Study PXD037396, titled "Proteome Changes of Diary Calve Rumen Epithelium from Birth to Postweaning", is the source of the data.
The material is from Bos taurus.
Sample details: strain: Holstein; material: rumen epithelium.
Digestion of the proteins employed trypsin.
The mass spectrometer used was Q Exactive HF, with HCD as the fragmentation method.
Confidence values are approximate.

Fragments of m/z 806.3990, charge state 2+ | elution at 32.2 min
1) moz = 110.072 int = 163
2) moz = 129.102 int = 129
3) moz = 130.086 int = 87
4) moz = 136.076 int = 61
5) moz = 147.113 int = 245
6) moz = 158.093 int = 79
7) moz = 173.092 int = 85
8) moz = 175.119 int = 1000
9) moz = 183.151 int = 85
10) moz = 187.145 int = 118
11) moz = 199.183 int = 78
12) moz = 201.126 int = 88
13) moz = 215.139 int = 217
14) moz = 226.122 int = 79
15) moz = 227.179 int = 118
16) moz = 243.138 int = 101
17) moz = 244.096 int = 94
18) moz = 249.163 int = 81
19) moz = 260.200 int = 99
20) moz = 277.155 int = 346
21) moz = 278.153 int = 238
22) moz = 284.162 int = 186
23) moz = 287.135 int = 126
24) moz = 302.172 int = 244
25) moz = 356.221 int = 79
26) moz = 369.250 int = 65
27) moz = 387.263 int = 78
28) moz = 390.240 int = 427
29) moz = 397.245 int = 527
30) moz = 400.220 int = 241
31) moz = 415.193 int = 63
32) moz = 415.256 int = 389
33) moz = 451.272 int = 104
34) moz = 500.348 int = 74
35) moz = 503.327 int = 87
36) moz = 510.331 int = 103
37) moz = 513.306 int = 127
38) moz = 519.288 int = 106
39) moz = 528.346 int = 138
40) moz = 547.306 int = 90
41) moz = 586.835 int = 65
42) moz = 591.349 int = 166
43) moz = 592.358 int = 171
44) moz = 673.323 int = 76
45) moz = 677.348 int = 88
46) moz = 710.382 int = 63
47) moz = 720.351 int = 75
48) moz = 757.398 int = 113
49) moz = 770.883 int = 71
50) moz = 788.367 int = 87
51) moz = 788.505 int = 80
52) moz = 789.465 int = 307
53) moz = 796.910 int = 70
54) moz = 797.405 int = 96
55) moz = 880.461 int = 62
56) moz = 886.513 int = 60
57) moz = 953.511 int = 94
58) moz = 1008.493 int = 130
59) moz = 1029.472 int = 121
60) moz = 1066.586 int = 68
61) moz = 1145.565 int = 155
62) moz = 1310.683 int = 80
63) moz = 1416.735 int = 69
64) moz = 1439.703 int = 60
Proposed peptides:
1) ATEDELDKYSEALK	0.90
Modified residues: none | Precursor mass error: +9.9 ppm | Backbone bonds with an ion: 9 of 13 | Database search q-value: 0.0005 | Organism: Bos taurus
Peak identities:
147.11  y(1)
260.20  y(2)
547.31  y(5)
710.38  y(6)
953.51  y(8)
1066.59  y(9)
1310.68  y(11)
1439.70  y(12)
720.35  y(12) 2+
770.88  y(13) 2+
173.09  b(2)
129.10  y(1)-H2O
130.09  y(1)-NH3
797.41  prec-H2O 2+
136.08  Y immonium